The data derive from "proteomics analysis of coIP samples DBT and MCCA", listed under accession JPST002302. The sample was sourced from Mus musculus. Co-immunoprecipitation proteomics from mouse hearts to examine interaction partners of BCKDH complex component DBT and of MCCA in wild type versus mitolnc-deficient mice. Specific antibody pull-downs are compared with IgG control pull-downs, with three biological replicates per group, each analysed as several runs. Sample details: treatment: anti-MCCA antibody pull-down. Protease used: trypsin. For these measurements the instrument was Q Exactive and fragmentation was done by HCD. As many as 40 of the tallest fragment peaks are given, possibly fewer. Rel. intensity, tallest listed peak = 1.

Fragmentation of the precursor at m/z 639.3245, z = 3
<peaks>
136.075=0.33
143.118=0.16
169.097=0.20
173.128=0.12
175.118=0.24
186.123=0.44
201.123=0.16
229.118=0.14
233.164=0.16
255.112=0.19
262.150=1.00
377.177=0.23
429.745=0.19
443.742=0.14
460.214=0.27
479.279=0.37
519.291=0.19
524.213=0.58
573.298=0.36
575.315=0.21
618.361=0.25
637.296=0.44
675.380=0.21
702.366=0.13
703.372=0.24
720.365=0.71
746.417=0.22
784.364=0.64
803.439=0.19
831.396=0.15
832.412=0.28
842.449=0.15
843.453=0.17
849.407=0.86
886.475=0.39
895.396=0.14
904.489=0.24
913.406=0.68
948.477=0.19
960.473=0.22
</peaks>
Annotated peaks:
136.075 → imm Y
143.118 → a2
173.128 → internal TV-CO
175.118 → y1
201.123 → internal TV
229.118 → internal VE
262.150 → y2
377.177 → y3
443.742 → b9-H2O(2+)
460.214 → y4-CH4SO
519.291 → b4
524.213 → y4
573.298 → y5-CH4SO
618.361 → b5
637.296 → y5
675.380 → b6
720.365 → y6-CH4SO
746.417 → b7
784.364 → y6
803.439 → b8
849.407 → y7-CH4SO
886.475 → b9-H2O
895.396 → y7-H2O
904.489 → b9
913.406 → y7
948.477 → y8-CH4SO
Rank 1: AVK(cam)YVGAGTVEFIM(ox)DSR
ID confidence: 70%
Neutral mass: 1914.952 Da